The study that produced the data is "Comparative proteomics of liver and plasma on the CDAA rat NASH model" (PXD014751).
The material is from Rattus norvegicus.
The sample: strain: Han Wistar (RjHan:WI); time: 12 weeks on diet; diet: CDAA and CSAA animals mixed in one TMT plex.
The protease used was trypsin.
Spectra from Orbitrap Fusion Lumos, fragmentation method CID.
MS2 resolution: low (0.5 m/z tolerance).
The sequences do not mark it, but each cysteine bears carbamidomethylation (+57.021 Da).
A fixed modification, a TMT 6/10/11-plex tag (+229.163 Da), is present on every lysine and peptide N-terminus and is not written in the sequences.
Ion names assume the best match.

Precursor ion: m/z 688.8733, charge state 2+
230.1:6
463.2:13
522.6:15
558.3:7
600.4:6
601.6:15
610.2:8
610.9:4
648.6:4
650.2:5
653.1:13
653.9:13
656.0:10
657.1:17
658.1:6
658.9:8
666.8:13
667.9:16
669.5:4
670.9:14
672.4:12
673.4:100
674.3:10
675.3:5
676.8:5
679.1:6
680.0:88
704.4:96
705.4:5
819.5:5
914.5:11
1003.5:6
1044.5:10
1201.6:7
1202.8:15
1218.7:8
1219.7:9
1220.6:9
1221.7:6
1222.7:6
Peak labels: y2 (463.2), y5 (704.4), y6 (819.5), b3 (558.3), b4 (673.4), b7 (914.5), prec-H2O²⁺ (680.0), b4 isotope (674.3), y5 isotope (705.4)
Leading candidate: AQEDPGSSK (confidence 90%)
Mods: only the fixed ones; Calculated mass: 1375.7349 Da; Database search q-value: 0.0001; Protein match: Solute carrier family 23 member 1 (Slc23a1, Q9WTW7); Residues whose order the peaks leave open: A1-E3, P5-S7, S8-K9